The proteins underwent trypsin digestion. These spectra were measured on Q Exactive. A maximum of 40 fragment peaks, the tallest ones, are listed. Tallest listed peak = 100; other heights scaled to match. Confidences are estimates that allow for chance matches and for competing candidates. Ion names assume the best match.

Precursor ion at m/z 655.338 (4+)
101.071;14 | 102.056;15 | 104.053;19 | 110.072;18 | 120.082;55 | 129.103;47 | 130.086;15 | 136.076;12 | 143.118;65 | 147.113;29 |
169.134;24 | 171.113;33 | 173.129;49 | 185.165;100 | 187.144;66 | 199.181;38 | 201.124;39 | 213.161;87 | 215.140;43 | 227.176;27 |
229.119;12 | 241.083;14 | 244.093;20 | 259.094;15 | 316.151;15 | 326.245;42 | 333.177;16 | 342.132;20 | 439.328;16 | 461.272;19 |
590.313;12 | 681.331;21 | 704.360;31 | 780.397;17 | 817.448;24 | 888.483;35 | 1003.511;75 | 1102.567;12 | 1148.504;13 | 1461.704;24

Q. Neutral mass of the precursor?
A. Taking the proton mass 1.00728 off the m/z and then multiplying by 4 gives 2617.323 Da.

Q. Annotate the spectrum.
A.
  102.056 imm E
  104.053 imm M
  129.103 y1-H2O
  130.086 y1-NH3
  147.113 y1
  173.129 int(TV-CO)
  185.165 a2
  199.181 int(II-CO)
  201.124 int(TV)
  213.161 b2
  227.176 int(II)
  229.119 int(VE)
  241.083 int(EE-H2O)
  244.093 int(NE)
  259.094 int(EE)
  316.151 y3-NH3
  326.245 b3
  333.177 y3
  439.328 b4
  461.272 y4
  590.313 y5
  704.360 y6
  817.448 y7
  888.483 y8
  1003.511 y9
  1102.567 y10
  1461.704 y13

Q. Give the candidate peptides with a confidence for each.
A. VIILMGSGADTVEETVDALNEKGEK (secure, 99%)

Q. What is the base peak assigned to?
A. m/z 185.165, ion a2, the first 2 residues (VI), charge 1+, minus CO.

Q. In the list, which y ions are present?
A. y1, y3, y4, y5, y6, y7, y8, y9, y10 and y13.

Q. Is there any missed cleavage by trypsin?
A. The missed-cleavage count is 1, with no cut after K22.

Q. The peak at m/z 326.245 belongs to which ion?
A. Peak m/z 326.245 -> b3: the first 3 residues (VII), charge 1+.